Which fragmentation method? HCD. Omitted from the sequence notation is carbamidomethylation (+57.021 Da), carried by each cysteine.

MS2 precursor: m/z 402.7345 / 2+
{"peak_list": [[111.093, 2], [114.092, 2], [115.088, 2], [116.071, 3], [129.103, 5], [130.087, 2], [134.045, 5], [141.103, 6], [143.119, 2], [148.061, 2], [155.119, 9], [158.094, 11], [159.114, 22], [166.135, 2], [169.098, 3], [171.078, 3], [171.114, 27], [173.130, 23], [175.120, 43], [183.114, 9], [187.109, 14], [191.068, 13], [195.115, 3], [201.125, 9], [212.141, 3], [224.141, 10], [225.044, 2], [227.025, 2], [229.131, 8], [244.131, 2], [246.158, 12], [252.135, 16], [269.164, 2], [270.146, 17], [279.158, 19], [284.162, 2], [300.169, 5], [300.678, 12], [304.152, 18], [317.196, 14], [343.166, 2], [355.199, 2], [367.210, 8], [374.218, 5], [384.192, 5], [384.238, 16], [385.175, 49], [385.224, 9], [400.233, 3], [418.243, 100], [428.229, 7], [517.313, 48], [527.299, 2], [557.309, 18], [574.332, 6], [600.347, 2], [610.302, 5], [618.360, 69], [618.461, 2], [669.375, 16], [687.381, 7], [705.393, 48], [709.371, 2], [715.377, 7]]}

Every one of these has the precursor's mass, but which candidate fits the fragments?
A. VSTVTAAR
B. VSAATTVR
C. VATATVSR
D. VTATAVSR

A.

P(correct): 99%
Peak identities: {"y1": 175.12, "y2": 246.16, "y3": 317.20, "y4": 418.24, "y5": 517.31, "y6": 618.36, "y7": 705.39, "b2": 187.11, "y1-NH3": 158.09, "y2-NH3": 229.13, "y3-NH3": 300.17, "y4-H2O": 400.23, "y6-H2O": 600.35, "y6-H2O++": 300.68, "y7-H2O": 687.38, "b2-H2O": 169.10, "b3-H2O": 270.15, "a2": 159.11, "int. TV-CO": 173.13, "int. TV-H2O": 183.11, "int. TV": 201.13, "int. TAA": 244.13}